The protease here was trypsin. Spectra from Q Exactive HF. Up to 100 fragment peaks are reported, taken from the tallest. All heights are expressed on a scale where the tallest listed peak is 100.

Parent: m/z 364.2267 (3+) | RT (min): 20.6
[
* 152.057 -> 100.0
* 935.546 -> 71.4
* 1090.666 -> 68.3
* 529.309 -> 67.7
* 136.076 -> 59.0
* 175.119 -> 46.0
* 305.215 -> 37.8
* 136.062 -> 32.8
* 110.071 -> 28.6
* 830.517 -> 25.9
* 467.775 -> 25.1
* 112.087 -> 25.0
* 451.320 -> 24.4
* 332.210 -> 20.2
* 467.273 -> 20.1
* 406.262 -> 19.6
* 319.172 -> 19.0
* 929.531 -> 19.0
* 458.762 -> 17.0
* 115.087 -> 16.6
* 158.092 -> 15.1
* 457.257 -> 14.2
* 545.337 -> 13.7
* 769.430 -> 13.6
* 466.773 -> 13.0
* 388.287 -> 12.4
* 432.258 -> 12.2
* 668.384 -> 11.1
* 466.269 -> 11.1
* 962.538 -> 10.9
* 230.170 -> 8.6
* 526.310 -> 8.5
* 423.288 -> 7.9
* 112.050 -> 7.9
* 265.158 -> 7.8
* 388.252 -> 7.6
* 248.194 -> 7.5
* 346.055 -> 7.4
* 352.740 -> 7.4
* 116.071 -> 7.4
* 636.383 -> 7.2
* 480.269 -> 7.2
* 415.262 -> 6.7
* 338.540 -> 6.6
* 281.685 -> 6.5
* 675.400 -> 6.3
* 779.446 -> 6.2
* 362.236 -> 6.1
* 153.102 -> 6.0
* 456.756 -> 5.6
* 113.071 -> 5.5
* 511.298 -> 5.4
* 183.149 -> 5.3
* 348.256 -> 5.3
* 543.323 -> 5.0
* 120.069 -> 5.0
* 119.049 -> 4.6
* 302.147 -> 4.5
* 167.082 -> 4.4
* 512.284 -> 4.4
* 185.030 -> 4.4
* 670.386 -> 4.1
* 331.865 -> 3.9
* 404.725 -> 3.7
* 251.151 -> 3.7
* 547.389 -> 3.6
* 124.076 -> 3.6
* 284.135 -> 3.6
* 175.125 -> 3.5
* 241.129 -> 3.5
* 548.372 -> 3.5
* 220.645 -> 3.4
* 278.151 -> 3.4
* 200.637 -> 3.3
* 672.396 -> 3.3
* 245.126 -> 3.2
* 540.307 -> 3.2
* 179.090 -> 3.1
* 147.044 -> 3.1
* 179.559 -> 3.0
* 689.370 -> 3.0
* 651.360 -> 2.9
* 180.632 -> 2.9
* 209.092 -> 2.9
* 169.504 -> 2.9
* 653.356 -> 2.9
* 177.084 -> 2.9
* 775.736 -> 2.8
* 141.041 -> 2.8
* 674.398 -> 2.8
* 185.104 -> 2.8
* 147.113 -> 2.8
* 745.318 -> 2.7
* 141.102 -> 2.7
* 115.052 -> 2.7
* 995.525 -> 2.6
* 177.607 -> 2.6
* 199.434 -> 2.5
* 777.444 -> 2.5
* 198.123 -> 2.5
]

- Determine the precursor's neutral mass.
  1089.658 Da, found by subtracting 1.00728 from the m/z and multiplying the difference by 3.

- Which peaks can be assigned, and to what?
  y1+ at 175.12; y3+ at 319.17; y4+ at 432.26; y5+ at 529.31; y5++ at 265.16; b1+ at 406.26; b2++ at 281.69; b5++ at 415.26; y1-NH3+ at 158.09; y2-NH3+ at 245.13; y3-NH3+ at 302.15; y5-H2O+ at 511.30; y5-NH3+ at 512.28; y6-NH3+ at 668.38; b2-NH3+ at 545.34; prec+ at 1090.67; immonium R-NH3 at 112.09; cleaved tag at 305.22

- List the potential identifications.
  (+304.21)-TRPLGSR, probability 99%

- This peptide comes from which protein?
  Tripeptidyl-peptidase 2 (Tpp2, Q64560), residues 804 to 810.

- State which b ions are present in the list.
  b1, b2 and b5.

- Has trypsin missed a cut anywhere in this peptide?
  No missed sites.